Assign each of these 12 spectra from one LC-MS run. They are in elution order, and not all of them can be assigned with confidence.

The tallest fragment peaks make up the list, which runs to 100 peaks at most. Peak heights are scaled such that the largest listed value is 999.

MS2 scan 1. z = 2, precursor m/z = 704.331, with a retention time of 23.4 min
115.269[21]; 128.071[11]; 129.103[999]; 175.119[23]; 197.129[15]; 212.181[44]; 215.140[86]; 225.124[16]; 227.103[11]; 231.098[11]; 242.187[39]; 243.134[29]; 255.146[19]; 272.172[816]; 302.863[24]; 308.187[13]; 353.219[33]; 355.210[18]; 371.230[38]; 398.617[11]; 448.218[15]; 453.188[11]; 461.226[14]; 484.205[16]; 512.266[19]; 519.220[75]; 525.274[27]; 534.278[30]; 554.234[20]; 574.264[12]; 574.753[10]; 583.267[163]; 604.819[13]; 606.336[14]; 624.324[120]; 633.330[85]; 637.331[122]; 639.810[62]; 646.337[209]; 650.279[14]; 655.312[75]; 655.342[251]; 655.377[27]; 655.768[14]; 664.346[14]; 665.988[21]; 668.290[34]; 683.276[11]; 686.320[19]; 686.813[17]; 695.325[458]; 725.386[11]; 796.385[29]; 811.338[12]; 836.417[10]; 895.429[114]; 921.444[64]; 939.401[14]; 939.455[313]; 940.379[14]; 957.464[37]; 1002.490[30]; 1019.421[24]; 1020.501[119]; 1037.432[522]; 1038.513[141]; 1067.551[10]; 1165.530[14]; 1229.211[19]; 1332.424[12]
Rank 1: ELKPEQETT[+79.9663]PR - near certain
Species: Homo sapiens
Fragment ions:
175.119	y1
272.172	y2
453.188	y3
554.234	y4
683.276	y5
811.338	y6
940.379	y7
1037.432	y8
519.220	y8^2
1165.530	y9
583.267	y9^2
639.810	y10^2
243.134	b2
371.230	b3
725.386	b6
255.146	y2-NH3
355.210	y3-H3PO4
939.455	y8-H3PO4
1019.421	y8-H2O
1067.551	y9-H3PO4
534.278	y9-H3PO4^2
574.264	y9-H2O^2
574.753	y9-NH3^2
225.124	b2-H2O
353.219	b3-H2O
836.417	b7-H2O
1038.513	b9-H3PO4
215.140	a2
655.342	precursor-H3PO4^2
695.325	precursor-H2O^2
227.103	internal-PE
231.098	internal-ET
242.187	internal-LK
484.205	internal-PEQE

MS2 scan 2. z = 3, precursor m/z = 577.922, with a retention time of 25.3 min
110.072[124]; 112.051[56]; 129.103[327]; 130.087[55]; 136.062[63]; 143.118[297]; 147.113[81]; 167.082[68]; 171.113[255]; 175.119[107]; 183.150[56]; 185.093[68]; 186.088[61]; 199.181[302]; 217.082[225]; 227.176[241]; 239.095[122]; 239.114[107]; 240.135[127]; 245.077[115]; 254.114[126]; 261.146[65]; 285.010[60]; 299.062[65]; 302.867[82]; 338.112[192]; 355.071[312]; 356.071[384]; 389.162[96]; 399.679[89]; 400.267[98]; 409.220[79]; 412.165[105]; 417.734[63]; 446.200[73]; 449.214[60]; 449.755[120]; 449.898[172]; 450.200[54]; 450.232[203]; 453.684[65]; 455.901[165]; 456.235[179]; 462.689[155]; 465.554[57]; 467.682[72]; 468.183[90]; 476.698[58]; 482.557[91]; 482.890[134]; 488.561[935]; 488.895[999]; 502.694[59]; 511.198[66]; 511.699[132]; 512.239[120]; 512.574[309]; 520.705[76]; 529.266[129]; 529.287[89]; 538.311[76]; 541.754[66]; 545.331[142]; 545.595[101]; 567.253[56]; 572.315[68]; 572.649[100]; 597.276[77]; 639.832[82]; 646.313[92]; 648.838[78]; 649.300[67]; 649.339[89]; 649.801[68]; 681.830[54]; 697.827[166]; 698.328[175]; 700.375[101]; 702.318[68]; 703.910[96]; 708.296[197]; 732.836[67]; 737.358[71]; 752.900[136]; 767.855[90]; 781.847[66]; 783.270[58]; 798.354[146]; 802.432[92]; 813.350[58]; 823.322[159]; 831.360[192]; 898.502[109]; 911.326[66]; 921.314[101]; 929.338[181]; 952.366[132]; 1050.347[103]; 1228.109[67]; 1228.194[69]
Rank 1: VAS[+79.9663]PSQGQVGSSS[+79.9663]PKR - toss-up; else VAS[+79.9663]PSQGQVGSS[+79.9663]SPKR - long shot; else VAS[+79.9663]PSQGQVGS[+79.9663]SSPKR - long shot
The doubt is over which residue is modified.
Species: Homo sapiens
Fragment ions, taking the likeliest candidate:
175.119	y1
400.267	y3
798.354	y7
399.679	y7^2
449.214	y8^2
541.754	y10^2
649.300	y12^2
697.827	y13^2
465.554	y13^3
171.113	b2
338.112	b3
700.375	y7-H3PO4
597.276	y11-NH3^2
648.838	y13-H3PO4^2
767.855	y15-H3PO4^2
240.135	b3-H3PO4
737.358	b8-H3PO4
143.118	a2
649.339	y13-H3PO4^2 13C
649.801	y12^2 13C
698.328	y13^2 13C

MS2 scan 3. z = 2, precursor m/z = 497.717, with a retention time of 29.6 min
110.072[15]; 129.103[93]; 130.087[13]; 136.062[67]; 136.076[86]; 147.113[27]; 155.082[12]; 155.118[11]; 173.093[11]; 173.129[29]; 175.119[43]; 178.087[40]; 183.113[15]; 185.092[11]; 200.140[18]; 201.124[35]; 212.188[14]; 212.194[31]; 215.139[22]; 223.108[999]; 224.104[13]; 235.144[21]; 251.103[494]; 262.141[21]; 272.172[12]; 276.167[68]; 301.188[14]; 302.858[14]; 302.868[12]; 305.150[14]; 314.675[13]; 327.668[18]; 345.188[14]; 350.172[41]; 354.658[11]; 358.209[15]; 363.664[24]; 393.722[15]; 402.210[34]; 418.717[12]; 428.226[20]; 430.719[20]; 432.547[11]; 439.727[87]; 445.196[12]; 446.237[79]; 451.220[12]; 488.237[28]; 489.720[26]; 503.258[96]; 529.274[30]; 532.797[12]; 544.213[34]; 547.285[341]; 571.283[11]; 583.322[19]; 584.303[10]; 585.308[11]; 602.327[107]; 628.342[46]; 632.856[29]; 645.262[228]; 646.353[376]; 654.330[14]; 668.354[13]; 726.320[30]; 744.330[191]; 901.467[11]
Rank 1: SYVTTS[+79.9663]TR - likely; else SYVTT[+79.9663]STR - long shot
The doubt is over which residue is modified.
Species: Homo sapiens
Fragment ions, taking the likeliest candidate:
175.119	y1
276.167	y2
544.213	y4
645.262	y5
744.330	y6
251.103	b2
350.172	b3
451.220	b4
345.188	y3-H3PO4
446.237	y4-H3PO4
547.285	y5-H3PO4
646.353	y6-H3PO4
726.320	y6-H2O
363.664	y6-H2O^2
445.196	y7-H2O^2
223.108	a2
173.129	internal-VT-CO
183.113	internal-VT-H2O
201.124	internal-VT
136.076	imm(Y)

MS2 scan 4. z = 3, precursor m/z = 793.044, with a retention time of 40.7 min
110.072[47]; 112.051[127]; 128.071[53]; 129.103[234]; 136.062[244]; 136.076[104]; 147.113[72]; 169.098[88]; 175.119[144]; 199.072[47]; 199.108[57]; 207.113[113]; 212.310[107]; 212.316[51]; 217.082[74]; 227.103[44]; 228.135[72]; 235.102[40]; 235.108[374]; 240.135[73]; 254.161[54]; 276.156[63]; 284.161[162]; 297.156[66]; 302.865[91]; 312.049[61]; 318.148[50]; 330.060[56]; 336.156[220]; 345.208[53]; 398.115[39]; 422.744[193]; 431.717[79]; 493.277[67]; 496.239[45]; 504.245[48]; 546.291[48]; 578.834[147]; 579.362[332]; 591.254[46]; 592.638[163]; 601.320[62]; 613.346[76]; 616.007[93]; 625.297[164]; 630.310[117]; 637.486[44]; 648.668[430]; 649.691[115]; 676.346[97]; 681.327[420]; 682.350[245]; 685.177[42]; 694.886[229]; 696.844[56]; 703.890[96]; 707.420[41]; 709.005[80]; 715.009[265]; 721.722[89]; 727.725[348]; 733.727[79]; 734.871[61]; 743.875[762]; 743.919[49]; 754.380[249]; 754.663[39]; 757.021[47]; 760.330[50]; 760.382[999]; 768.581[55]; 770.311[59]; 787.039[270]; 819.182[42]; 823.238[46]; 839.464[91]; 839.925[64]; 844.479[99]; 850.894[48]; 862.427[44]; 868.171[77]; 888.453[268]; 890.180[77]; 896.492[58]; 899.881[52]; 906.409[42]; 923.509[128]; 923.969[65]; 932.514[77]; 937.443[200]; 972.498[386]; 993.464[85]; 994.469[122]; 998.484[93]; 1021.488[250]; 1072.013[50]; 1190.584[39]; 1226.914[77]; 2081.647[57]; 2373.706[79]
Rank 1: YATPAPSAKS[+79.9663]S[+79.9663]PSKHQPPPIR - very likely
Species: Homo sapiens
Fragment ions:
175.119	y1
579.362	y5
707.420	y6
844.479	y7
422.744	y7^2
578.834	y10^2
937.443	y16^2
1021.488	y18^2
681.327	y18^3
1072.013	y19^2
715.009	y19^3
235.108	b2
336.156	b3
504.245	b5
899.881	b16^2
613.346	y11-H3PO4^2
696.844	y12-H3PO4^2
839.925	y15-H3PO4^2
888.453	y16-H3PO4^2
923.969	y17-H3PO4^2
972.498	y18-H3PO4^2
318.148	b3-H2O
850.894	b16-H3PO4^2
207.113	a2
760.382	precursor-H3PO4^3
787.039	precursor-H2O^3
110.072	imm(H)
136.076	imm(Y)

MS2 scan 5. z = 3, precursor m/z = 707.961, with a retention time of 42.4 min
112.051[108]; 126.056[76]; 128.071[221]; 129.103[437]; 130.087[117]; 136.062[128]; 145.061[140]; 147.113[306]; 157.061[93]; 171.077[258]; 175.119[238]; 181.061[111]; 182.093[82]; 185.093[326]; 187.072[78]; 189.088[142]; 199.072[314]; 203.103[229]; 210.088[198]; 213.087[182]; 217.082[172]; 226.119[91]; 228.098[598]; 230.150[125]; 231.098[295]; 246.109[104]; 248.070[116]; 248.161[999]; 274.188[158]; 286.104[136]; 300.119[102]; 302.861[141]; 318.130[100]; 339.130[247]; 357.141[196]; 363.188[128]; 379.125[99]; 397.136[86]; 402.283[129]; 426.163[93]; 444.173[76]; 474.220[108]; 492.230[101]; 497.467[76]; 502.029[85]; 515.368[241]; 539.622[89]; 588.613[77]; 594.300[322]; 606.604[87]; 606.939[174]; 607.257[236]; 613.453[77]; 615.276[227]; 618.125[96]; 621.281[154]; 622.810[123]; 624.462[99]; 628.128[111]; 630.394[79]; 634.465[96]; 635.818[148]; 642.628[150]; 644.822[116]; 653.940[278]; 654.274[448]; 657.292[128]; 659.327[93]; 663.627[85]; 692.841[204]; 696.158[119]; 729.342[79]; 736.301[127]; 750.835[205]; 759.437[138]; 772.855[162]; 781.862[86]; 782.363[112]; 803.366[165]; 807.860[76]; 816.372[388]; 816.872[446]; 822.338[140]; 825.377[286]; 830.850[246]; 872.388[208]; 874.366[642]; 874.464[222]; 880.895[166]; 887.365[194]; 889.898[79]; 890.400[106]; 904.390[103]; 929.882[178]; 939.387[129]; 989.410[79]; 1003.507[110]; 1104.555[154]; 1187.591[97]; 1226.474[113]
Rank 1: GSTESC[+57.0215]NTT[+79.9663]TEDEDLKVR - very likely; else GSTESC[+57.0215]NTTT[+79.9663]EDEDLKVR - long shot
The doubt is over which residue is modified.
Species: Homo sapiens
Fragment ions, taking the likeliest candidate:
175.119	y1
274.188	y2
402.283	y3
515.368	y4
630.394	y5
759.437	y6
874.464	y7
1003.507	y8
1104.555	y9
750.835	y12^2
830.850	y13^2
874.366	y14^2
989.410	y16^2
145.061	b2
246.109	b3
1187.591	y10-H3PO4
594.300	y10-H3PO4^2
644.822	y11-H3PO4^2
781.862	y13-H3PO4^2
822.338	y13-NH3^2
825.377	y14-H3PO4^2
889.898	y15-H3PO4^2
929.882	y15-H2O^2
228.098	b3-H2O
357.141	b4-H2O
444.173	b5-H2O
300.119	internal-STE-H2O
318.130	internal-STE
782.363	y13-H3PO4^2 13C
890.400	y15-H3PO4^2 13C

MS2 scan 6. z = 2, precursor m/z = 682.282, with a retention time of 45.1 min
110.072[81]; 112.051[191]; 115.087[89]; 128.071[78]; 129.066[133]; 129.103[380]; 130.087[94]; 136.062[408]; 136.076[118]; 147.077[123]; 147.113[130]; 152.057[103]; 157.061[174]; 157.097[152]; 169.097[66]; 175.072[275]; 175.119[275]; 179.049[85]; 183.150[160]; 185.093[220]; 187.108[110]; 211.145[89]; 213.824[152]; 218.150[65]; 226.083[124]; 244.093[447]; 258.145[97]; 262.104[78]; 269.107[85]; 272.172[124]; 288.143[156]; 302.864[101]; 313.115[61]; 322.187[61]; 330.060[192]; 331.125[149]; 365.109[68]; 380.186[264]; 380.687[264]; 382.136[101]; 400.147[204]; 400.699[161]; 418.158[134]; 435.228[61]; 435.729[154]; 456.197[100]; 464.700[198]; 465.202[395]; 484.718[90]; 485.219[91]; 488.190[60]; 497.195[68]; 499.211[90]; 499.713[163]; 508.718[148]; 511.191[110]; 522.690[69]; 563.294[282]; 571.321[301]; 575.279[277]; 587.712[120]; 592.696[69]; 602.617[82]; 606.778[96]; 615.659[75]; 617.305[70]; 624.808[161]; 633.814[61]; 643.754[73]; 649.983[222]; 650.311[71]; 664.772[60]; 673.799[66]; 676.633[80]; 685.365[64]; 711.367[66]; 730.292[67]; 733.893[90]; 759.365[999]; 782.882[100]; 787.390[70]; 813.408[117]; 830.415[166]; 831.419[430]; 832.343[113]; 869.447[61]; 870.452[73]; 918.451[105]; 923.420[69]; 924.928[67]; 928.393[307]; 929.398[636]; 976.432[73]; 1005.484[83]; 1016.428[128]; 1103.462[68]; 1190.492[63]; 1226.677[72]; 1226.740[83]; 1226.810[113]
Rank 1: SSSSSPTS[+79.9663]PGSFR - near certain
Species: Homo sapiens
Fragment ions:
175.119	y1
322.187	y2
563.294	y5
730.292	y6
928.393	y8
464.700	y8^2
175.072	b2
262.104	b3
830.415	y8-H3PO4
499.211	y9-H2O^2
157.061	b2-H2O
244.093	b3-H2O
331.125	b4-H2O
418.158	b5-H2O
147.077	a2

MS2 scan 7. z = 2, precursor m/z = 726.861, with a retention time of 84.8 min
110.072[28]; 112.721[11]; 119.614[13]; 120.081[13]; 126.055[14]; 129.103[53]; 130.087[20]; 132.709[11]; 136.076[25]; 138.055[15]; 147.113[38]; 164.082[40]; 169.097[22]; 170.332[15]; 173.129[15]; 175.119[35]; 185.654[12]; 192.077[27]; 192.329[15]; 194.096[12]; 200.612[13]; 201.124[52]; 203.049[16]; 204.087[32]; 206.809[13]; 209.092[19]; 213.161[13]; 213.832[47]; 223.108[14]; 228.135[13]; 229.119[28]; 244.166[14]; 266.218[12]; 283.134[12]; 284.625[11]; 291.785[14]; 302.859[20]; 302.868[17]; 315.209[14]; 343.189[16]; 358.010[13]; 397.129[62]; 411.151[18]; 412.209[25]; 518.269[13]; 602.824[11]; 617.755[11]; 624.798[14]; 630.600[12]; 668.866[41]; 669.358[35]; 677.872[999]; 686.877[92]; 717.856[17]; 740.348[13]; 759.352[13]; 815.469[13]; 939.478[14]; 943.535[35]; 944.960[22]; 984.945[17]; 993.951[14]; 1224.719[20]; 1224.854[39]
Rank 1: RWS[+79.9663]QLLANSAAR - very likely
Species: Homo sapiens
Fragment ions:
175.119	y1
518.269	y5
815.469	y8
943.535	y9
343.189	b2
412.209	b3-H3PO4
677.872	precursor-H3PO4^2
717.856	precursor-H2O^2

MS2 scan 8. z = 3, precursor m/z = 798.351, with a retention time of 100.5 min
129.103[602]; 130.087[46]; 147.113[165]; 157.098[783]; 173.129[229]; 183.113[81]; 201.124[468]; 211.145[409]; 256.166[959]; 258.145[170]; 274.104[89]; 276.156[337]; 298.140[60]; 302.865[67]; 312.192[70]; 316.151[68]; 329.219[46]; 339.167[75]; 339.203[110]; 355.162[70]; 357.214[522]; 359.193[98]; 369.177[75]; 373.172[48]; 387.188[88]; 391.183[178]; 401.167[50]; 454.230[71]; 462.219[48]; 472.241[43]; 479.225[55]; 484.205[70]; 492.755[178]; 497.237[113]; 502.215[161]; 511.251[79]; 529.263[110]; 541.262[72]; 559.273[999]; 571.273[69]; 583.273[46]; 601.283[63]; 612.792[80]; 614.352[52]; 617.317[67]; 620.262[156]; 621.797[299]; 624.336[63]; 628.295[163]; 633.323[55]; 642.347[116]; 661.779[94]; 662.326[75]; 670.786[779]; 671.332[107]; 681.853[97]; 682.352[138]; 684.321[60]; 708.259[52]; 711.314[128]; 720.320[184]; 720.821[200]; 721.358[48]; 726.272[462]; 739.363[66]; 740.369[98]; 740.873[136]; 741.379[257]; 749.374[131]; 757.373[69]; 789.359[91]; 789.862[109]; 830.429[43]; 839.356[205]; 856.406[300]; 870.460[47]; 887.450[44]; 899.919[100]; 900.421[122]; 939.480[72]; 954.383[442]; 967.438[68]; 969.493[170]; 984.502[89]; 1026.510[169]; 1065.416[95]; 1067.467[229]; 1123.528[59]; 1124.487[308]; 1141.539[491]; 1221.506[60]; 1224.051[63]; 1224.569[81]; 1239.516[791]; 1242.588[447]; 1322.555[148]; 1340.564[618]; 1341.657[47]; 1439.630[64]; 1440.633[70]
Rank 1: AS[+79.9663]PTGTPGTT[+79.9663]PPPSPGGGVGGAAWR - long shot; else ASPTGT[+79.9663]PGTT[+79.9663]PPPSPGGGVGGAAWR - long shot; else AS[+79.9663]PTGTPGT[+79.9663]TPPPSPGGGVGGAAWR - long shot; else ASPT[+79.9663]GTPGTT[+79.9663]PPPSPGGGVGGAAWR - long shot
The doubt is over which residue is modified.
Fragment ions, taking the likeliest candidate:
617.317	y6
830.429	y9
887.450	y10
984.502	y11
492.755	y11^2
633.323	y14^2
681.853	y15^2
899.919	y19^2
339.167	b4-H3PO4
497.237	b6-H3PO4
682.352	y15^2 13C
900.421	y19^2 13C

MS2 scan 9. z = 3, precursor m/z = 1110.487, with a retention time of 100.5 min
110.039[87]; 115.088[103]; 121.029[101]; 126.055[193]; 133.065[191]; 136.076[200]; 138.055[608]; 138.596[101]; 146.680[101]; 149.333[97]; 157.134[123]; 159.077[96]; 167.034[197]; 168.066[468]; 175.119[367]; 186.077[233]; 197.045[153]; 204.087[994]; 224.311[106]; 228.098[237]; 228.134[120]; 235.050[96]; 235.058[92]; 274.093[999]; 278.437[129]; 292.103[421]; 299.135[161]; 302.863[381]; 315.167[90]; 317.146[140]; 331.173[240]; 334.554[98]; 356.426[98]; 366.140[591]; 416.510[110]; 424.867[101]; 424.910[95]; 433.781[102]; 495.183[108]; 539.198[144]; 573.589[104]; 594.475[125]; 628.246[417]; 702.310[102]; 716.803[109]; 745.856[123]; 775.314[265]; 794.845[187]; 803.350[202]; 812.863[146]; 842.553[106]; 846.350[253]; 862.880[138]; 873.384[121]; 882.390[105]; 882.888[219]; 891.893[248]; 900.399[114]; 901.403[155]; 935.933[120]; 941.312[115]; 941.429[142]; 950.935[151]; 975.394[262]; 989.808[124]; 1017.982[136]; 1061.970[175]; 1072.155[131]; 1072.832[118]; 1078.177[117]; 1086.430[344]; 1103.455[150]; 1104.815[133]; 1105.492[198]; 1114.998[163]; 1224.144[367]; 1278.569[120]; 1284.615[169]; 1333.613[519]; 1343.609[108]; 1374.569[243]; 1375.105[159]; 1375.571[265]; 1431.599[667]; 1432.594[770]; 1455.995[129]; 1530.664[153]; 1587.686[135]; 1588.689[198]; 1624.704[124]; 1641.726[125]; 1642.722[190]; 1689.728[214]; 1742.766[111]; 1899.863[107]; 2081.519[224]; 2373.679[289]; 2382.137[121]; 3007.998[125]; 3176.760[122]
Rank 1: SASAC[+57.0215]STPTHTPQDSLTGVGGDVQEAFAQSS[+79.9663]R - toss-up; else SASAC[+57.0215]STPTHTPQDSLTGVGGDVQEAFAQS[+79.9663]SR - toss-up
The doubt is over which residue is modified.
Species: Homo sapiens
Fragment ions, taking the likeliest candidate:
175.119	y1
628.246	y5
775.314	y6
846.350	y7
975.394	y8
1103.455	y9
1374.569	y12
1431.599	y13
1530.664	y14
1587.686	y15
901.403	y17^2
1114.998	y21^2
159.077	b2
317.146	b4
1641.726	b16
1742.766	b17
900.399	b18^2
331.173	y3-H3PO4
539.198	y4-H2O
1086.430	y9-NH3
1333.613	y13-H3PO4
1375.105	y26-NH3^2
228.098	b3-H2O
299.135	b4-H2O
1624.704	b16-NH3
862.880	b17-H2O^2
891.893	b18-NH3^2
1105.492	b23-NH3^2
1104.815	precursor-NH3^3
315.167	internal-TGVG
1375.571	y12 13C
1432.594	y13 13C
1588.689	y15 13C
1642.722	b16 13C

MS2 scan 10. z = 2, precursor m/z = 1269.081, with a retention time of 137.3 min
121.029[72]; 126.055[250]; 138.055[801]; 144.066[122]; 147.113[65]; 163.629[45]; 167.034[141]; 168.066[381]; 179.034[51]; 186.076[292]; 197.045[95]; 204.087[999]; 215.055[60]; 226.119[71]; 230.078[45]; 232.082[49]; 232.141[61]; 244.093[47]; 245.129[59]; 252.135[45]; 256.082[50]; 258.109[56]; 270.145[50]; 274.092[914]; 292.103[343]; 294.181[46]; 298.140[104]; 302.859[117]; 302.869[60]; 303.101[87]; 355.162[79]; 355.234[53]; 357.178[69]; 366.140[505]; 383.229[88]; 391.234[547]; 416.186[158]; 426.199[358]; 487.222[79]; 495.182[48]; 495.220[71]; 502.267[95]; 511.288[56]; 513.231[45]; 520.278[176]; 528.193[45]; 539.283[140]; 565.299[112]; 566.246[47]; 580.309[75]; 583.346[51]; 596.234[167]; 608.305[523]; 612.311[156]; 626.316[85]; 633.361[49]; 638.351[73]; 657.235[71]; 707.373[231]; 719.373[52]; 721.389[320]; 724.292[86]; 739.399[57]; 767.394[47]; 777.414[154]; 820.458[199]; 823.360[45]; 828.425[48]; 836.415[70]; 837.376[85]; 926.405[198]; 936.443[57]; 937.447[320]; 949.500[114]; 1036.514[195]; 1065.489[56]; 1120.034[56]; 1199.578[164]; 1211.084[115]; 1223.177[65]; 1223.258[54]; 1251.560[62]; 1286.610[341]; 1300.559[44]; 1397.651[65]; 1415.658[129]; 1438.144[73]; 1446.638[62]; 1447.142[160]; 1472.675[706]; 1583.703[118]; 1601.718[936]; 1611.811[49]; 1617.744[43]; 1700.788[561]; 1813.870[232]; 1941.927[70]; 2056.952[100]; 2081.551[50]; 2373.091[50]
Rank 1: ISS[+79.9663]LDQLVEGESYVC[+57.0215]GSIEPFK - likely; else IS[+79.9663]SLDQLVEGESYVC[+57.0215]GSIEPFK - long shot
The doubt is over which residue is modified.
Species: Homo sapiens
Fragment ions, taking the likeliest candidate:
147.113	y1
294.181	y2
391.234	y3
520.278	y4
633.361	y5
777.414	y7
937.447	y8
1036.514	y9
1199.578	y10
1286.610	y11
1415.658	y12
1472.675	y13
1601.718	y14
1700.788	y15
1813.870	y16
1941.927	y17
2056.952	y18
596.234	b5
724.292	b6
837.376	b7
936.443	b8
1065.489	b9
1251.560	b11
502.267	y4-H2O
1397.651	y12-H2O
1120.034	y20-H3PO4^2
270.145	b3-H3PO4
383.229	b4-H3PO4
626.316	b6-H3PO4
739.399	b7-H3PO4
1583.703	b14-NH3
357.178	internal-LDQ

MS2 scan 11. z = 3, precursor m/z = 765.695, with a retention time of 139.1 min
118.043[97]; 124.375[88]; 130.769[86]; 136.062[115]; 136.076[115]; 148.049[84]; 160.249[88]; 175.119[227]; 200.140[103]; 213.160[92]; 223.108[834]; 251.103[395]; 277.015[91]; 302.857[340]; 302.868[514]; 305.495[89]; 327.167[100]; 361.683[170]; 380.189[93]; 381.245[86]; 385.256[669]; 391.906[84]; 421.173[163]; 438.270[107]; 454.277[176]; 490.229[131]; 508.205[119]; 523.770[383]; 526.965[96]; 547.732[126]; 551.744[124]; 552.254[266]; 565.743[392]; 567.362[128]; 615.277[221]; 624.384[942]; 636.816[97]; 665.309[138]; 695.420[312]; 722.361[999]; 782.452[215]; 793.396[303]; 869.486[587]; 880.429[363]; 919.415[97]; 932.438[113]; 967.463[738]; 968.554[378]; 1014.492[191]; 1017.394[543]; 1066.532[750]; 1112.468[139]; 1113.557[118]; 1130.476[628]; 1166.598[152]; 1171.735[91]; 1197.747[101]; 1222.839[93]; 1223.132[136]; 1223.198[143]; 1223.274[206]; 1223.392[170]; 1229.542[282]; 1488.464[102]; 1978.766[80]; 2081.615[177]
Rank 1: SYSTSS[+79.9663]PINIVVSSAGLS[+79.9663]PIR - toss-up; else SYS[+79.9663]TSSPINIVVSSAGLS[+79.9663]PIR - long shot; else SYSTS[+79.9663]SPINIVVSSAGLS[+79.9663]PIR - long shot; else SYST[+79.9663]SSPINIVVSSAGLS[+79.9663]PIR - long shot
The doubt is over which residue is modified.
Species: Homo sapiens
Fragment ions, taking the likeliest candidate:
175.119	y1
385.256	y3
552.254	y4
722.361	y6
361.683	y6^2
793.396	y7
880.429	y8
967.463	y9
1066.532	y10
251.103	b2
1017.394	b9
1130.476	b10
1229.542	b11
454.277	y4-H3PO4
567.362	y5-H3PO4
624.384	y6-H3PO4
695.420	y7-H3PO4
782.452	y8-H3PO4
869.486	y9-H3PO4
968.554	y10-H3PO4
421.173	b4-H2O
508.205	b5-H2O
919.415	b9-H3PO4
1112.468	b10-H2O
223.108	a2
213.160	internal-IV
438.270	internal-PINI
136.076	imm(Y)

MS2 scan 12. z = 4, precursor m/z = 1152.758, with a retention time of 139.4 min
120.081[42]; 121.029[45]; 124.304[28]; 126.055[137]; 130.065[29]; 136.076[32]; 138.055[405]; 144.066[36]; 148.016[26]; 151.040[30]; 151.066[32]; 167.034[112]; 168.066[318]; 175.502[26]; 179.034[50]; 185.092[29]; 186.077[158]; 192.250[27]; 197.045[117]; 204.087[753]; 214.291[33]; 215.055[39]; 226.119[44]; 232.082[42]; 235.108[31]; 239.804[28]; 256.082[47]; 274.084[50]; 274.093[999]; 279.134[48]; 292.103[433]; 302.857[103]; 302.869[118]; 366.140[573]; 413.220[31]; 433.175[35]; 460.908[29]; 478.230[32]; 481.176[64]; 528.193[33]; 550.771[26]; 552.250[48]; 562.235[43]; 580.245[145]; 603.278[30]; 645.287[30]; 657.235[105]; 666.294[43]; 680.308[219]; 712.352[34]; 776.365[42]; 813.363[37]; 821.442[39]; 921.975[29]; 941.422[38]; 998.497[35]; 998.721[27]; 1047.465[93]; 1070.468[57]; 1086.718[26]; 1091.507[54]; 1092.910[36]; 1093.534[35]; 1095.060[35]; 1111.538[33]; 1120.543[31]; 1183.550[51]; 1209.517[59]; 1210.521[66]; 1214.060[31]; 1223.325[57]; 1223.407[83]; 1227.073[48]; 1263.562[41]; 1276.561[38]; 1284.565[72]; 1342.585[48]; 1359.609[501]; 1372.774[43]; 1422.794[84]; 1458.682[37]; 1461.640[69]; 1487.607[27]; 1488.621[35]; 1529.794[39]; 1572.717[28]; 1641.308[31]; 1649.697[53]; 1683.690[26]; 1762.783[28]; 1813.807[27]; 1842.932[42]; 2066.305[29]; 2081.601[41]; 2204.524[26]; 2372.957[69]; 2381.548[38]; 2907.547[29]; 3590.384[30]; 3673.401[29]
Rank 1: FSMDVPVSDLAENDEIYDPQITSPY[+79.9663]ENVPSQSFFSSEESK - toss-up; else FSMDVPVSDLAENDEIYDPQITS[+79.9663]PYENVPSQSFFSSEESK - long shot; else FSMDVPVSDLAENDEIY[+79.9663]DPQITSPYENVPSQSFFSSEESK - long shot
The doubt is over which residue is modified.
Species: Homo sapiens
Fragment ions, taking the likeliest candidate:
666.294	y6
813.363	y7
1047.465	y9
1359.609	y12
680.308	y12^2
1458.682	y13
1572.717	y14
1284.565	y22^2
235.108	b2
481.176	b4
580.245	b5
776.365	b7
1091.507	b10
1649.697	b15
1762.783	b16
1342.585	y12-NH3
562.235	b5-H2O
552.250	a5
120.081	imm(F)
136.076	imm(Y)

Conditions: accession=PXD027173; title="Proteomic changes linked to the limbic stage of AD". Source organism: Homo sapiens. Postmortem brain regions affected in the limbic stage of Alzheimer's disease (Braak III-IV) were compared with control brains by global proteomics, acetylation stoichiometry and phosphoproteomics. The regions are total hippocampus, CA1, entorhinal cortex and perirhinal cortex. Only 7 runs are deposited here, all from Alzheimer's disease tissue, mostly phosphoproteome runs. For digestion, trypsin was used. MS2 spectra: HCD, acquired on Q Exactive HF.